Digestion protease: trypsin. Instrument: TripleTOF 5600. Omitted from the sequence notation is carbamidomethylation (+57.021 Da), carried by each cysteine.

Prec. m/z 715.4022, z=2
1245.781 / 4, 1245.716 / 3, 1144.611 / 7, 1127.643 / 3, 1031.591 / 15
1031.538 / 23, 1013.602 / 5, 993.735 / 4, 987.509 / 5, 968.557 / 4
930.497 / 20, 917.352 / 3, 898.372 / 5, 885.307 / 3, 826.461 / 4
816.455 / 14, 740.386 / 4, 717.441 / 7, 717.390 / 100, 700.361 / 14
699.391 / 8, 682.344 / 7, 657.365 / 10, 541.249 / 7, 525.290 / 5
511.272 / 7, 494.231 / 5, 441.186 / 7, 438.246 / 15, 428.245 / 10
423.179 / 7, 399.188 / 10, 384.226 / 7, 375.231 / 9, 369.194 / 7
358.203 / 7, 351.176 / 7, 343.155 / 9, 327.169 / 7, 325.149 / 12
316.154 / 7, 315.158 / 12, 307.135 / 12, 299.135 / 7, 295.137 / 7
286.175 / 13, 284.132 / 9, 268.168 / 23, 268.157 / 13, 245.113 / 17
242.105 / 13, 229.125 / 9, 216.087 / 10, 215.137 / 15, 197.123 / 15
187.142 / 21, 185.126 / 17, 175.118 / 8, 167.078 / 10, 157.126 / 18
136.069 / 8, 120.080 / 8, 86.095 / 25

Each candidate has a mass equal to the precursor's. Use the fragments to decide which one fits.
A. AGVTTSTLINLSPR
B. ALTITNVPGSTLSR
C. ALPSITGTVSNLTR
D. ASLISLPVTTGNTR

(B)
For the b and y ions, the match counts are 1 for A, 9 for B, 2 for C and 1 for D.

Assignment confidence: very strong, 99%
What each peak is:
| m/z | ion |
|---|---|
| 175.118 | y1 |
| 375.231 | y3 |
| 717.390 | y7 |
| 816.455 | y8 |
| 930.497 | y9 |
| 1031.538 | y10 |
| 1144.611 | y11 |
| 185.126 | b2 |
| 286.175 | b3 |
| 358.203 | y3-NH3 |
| 699.391 | y7-H2O |
| 700.361 | y7-NH3 |
| 268.168 | b3-H2O |
| 187.142 | int. LT-CO |
| 215.137 | int. LT |
| 428.245 | int. ITNV |
| 86.095 | immonium L/I |